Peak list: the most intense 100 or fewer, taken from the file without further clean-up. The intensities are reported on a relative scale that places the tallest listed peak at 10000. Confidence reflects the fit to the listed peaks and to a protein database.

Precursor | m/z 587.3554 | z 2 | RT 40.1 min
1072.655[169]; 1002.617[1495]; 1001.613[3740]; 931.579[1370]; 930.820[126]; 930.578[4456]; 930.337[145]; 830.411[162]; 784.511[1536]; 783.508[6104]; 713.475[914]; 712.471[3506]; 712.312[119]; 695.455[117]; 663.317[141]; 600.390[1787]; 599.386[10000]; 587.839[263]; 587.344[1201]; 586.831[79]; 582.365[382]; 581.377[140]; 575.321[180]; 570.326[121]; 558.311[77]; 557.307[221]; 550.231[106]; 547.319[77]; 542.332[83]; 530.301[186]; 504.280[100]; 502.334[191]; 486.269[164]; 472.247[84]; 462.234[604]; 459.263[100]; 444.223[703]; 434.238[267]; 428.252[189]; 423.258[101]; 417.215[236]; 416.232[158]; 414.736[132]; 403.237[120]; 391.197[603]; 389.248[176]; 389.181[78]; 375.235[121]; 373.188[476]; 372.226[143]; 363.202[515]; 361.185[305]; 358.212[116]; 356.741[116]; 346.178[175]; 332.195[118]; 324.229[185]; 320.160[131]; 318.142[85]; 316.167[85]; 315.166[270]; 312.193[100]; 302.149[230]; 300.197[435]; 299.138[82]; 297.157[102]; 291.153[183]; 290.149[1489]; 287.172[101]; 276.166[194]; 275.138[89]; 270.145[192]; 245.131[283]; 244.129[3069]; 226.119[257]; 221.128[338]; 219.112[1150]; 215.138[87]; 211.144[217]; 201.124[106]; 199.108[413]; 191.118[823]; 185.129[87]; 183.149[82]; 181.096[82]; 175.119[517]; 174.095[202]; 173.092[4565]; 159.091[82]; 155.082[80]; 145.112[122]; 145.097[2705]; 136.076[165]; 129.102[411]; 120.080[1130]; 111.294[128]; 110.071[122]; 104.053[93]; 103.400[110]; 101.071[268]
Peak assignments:
mz,ion
120.080,Imm-F
145.097,a2
155.082,b2-H2O
173.092,b2
174.095,b2 isotope
175.119,y1
183.149,int. LP-CO
185.129,int. AL
191.118,int. AF-CO
211.144,int. LP
215.138,int. LT
219.112,int. AF
226.119,b3-H2O
244.129,b3
245.131,b3 isotope
276.166,y2
290.149,int. AAF
291.153,int. AAF isotope
300.197,y5++
324.229,int. LPL
332.195,int. FAL
356.741,y6++
361.185,int. AAFA
363.202,a4
372.226,y3-NH3
373.188,b4-H2O
389.248,y3
391.197,b4
403.237,int. AFAL
434.238,a5
444.223,b5-H2O
462.234,b5
502.334,y4
547.319,a6
557.307,b6-H2O
558.311,b6-H2O isotope
575.321,b6
581.377,y5-H2O
582.365,y5-NH3
599.386,y5
600.390,y5 isotope
712.471,y6
713.475,y6 isotope
783.508,y7
784.511,y7 isotope
930.578,y8
931.579,y8 isotope
1001.613,y9
1002.617,y9 isotope
1072.655,y10
Proposed peptide: TAAFALPLLTR (confidence 99%)
Formula: C55H92N14O14
Monoisotopic mass: 1172.6917 Da
Intensity explained: 87%
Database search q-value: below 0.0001
Taxon: Akkermansia muciniphila
Neutral mass: 1172.696 Da

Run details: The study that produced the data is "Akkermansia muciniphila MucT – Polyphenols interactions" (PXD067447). Biological source: Akkermansia muciniphila ATCC BAA-835. Recorded for this sample: strain: MucT (ATCC BAA-835); material: cells; medium: basal medium; treatment: vehicle control; time: 21 h. The digestion used trypsin. The peptide ions were fragmented by HCD; the mass spectrometer was Orbitrap Exploris 480.